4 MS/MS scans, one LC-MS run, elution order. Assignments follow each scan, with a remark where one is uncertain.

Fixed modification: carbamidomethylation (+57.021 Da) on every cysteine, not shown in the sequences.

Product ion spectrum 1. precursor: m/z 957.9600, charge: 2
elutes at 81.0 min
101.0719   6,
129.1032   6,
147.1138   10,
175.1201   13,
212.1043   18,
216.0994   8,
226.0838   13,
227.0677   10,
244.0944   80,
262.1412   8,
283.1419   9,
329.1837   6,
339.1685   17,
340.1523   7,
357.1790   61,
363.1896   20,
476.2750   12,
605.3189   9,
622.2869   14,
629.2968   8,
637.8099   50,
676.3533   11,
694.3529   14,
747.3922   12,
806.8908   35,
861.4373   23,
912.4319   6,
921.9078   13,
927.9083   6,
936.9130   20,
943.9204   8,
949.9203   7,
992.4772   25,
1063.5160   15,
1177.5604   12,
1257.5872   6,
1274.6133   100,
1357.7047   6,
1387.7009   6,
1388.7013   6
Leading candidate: (+42.01)-NKQDLPNAMNAAEITDK
Match confidence: moderate, 80%
Competing matches: NK(+42.01)QDLPNAMNAAEITDK (very weak, 5%)
The fragments leave the site open.
Assignments, assuming the first:
1274.6133: y12
244.0944: int QD
357.1790: int QDL
637.8099: y12^2
806.8908: y15-18^2
992.4772: y9
861.4373: y8
363.1896: y3
212.1043: int PN
1063.5160: y10
694.3529: y13^2
476.2750: y4
747.3922: y7
1177.5604: y11
676.3533: y6
147.1138: y1
283.1419: int PNA
605.3189: y5
262.1412: y2
629.2968: y12-17^2
216.0994: int QD-28
101.0719: Imm-Q
1388.7013: y13 iso1
1387.7009: y13
1257.5872: y12-17
129.1032: y1-18

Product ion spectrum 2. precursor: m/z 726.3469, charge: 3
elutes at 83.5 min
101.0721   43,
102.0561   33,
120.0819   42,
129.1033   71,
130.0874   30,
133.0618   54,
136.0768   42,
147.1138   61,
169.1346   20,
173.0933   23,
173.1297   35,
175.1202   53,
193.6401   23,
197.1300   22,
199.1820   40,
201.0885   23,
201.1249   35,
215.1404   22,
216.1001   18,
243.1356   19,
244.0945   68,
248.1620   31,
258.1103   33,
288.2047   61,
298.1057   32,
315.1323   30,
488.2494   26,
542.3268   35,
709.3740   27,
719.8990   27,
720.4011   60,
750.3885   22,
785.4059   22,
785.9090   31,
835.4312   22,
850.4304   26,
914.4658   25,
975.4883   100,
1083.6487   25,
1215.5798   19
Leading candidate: EADQPVSLTNM(+15.99)PDEGVMVTK
Match confidence: weak, 60%
Assignments:
975.4883: y9
129.1033: y1-18
147.1138: y1
101.0721: Imm-Q
102.0561: a1
298.1057: b3-18
248.1620: y2
130.0874: y1-17
315.1323: int ADQ
488.2494: y9^2
173.0933: a2
201.0885: b2

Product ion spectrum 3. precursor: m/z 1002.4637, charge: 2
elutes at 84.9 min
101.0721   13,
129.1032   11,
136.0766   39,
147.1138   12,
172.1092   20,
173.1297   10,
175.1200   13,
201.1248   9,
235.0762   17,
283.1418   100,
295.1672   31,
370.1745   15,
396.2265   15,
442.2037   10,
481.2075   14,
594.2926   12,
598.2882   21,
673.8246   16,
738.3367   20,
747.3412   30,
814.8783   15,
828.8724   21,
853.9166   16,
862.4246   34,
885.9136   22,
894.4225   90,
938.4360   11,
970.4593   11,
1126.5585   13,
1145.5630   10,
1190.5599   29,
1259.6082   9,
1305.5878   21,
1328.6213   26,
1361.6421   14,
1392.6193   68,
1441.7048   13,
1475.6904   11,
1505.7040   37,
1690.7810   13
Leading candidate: ESPGQLSDYRVENSM(+15.99)YI
Match confidence: very strong, 99%
Modifications: oxidation on M15; Explained intensity: 78%; Backbone bonds with an ion: 10 of 16
Assignments:
283.1418: int PGQ
894.4225: y15^2
1392.6193: y11
136.0766: Imm-Y
1505.7040: y12
862.4246: y15-64^2
295.1672: y2
1190.5599: y9
1328.6213: y11-64
885.9136: y15-17^2
598.2882: int PGQLSD
1305.5878: y10
235.0762: int SM(+15.99)
396.2265: int PGQL
370.1745: int SPGQ
481.2075: b5-18
1361.6421: b12
1126.5585: y9-64
1441.7048: y12-64
1690.7810: y14
101.0721: Imm-Q
594.2926: b6-18
1475.6904: b13
970.4593: precursor-64^2
442.2037: y3
173.1297: int LS-28
201.1248: int LS

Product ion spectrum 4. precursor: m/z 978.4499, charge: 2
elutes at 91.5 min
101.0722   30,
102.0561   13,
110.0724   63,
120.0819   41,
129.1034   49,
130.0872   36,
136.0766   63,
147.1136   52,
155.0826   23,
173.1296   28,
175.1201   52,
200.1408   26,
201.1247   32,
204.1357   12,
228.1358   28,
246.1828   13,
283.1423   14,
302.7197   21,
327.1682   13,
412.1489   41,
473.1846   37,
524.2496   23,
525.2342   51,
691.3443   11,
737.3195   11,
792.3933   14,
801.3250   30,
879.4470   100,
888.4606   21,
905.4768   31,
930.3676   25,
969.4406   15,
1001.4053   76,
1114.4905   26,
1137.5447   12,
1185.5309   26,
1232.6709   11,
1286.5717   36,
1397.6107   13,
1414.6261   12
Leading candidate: QN(+0.98)ANLQTAIAEAEQHGEM
Match confidence: moderate, 70%
Competing matches: QNAN(+0.98)LQTAIAEAEQHGEM (very weak, 20%)
The fragments leave the site open.
Assignments, assuming the first:
1001.4053: y9
110.0724: Imm-H
525.2342: b5-17
412.1489: b4-17
473.1846: y4
1286.5717: y12
101.0722: a1
801.3250: y7
228.1358: int NL
1114.4905: y10
1185.5309: y11
200.1408: int NL-28
930.3676: y8
524.2496: b5-18
969.4406: precursor-18^2
102.0561: Imm-E
1397.6107: y13-17
1414.6261: y13

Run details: Origin (species): Homo sapiens. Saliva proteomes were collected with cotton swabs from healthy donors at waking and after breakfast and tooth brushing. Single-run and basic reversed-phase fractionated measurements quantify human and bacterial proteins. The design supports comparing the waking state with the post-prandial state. Sample details: material: saliva; clinical group: healthy; fraction: 2. Fragmentation = HCD.